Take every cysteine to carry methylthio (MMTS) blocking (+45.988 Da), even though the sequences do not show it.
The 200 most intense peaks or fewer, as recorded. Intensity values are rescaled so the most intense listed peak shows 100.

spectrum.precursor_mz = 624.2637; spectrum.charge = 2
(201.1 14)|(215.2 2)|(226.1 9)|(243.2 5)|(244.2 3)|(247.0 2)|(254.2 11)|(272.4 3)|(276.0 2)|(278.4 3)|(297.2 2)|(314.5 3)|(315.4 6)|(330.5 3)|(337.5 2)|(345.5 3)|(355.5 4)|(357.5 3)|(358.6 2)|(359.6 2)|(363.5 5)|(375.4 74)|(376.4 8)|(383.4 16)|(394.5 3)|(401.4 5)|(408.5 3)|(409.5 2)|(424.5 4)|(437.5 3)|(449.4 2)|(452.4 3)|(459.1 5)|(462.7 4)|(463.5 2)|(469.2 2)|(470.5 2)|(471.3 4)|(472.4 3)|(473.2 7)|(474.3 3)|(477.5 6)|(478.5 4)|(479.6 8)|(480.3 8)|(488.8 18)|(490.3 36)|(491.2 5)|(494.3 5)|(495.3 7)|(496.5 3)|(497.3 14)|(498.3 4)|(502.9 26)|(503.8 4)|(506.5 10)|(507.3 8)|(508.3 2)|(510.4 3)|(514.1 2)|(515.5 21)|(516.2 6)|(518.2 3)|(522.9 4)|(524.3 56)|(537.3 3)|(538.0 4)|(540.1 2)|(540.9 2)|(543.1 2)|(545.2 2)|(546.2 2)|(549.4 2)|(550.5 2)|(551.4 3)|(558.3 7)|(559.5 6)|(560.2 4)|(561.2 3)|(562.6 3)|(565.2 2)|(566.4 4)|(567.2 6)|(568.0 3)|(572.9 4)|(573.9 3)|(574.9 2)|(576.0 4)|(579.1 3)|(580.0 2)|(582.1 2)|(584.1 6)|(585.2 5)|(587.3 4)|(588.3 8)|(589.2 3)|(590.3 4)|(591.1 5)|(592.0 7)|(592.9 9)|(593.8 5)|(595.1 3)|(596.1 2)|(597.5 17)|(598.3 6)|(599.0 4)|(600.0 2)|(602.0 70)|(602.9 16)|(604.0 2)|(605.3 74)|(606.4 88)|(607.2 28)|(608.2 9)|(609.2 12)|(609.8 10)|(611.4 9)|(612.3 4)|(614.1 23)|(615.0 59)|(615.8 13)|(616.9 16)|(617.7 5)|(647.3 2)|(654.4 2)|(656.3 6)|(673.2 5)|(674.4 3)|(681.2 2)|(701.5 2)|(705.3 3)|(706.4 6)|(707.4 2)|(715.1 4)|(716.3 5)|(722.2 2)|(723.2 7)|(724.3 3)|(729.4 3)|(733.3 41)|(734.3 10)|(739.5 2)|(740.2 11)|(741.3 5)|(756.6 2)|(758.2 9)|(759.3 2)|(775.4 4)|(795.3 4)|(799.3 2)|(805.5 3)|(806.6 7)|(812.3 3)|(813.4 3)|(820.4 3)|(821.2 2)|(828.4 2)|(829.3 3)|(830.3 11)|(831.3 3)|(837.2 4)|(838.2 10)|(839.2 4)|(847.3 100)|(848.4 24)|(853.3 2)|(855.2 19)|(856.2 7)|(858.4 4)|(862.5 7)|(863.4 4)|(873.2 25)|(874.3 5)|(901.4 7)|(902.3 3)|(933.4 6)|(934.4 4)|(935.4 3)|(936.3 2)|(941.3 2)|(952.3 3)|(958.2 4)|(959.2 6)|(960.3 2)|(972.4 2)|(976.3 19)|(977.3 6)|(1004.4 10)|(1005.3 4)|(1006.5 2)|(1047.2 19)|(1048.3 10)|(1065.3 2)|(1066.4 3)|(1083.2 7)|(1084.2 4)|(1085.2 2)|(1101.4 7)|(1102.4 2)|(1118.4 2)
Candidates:
1. EAAENQDDPMK (very strong, 99%)
PTMs: none; Molecular formula: C49H78N14O22S; Precursor mass error: -0.6 ppm; Share of listed intensity explained: 41%; Bond coverage: 7 of 10; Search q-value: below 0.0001; Organism: Bemisia tabaci; Observed mass: 1246.513 Da; Stretches of unproven order: E1-A2, P9-K11
What each peak is: 375.4 y(3), 490.3 y(4), 605.3 y(5), 733.3 y(6), 847.3 y(7), 976.3 y(8), 488.8 y(8)^2, 1047.2 y(9), 524.3 y(9)^2, 201.1 b(2), 758.2 b(7), 873.2 b(8), 830.3 y(7)-NH3, 254.2 b(3)-H2O, 497.3 b(5)-H2O, 740.2 b(7)-H2O, 855.2 b(8)-H2O, 615.0 p-H2O^2, 376.4 y(3) 13C, 491.2 y(4) 13C, 734.3 y(6) 13C, 759.3 b(7) 13C, 831.3 y(7)-NH3 13C, 848.4 y(7) 13C, 874.3 b(8) 13C, 977.3 y(8) 13C, 1048.3 y(9) 13C

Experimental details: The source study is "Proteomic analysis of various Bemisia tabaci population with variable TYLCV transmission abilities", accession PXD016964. The sample under study is from Bemisia tabaci. Sample details: material: whole adult insects; medium: cotton seedlings. Protease used: trypsin. Spectrometer: LTQ Orbitrap Velos. MS2 resolution: low (0.5 m/z tolerance).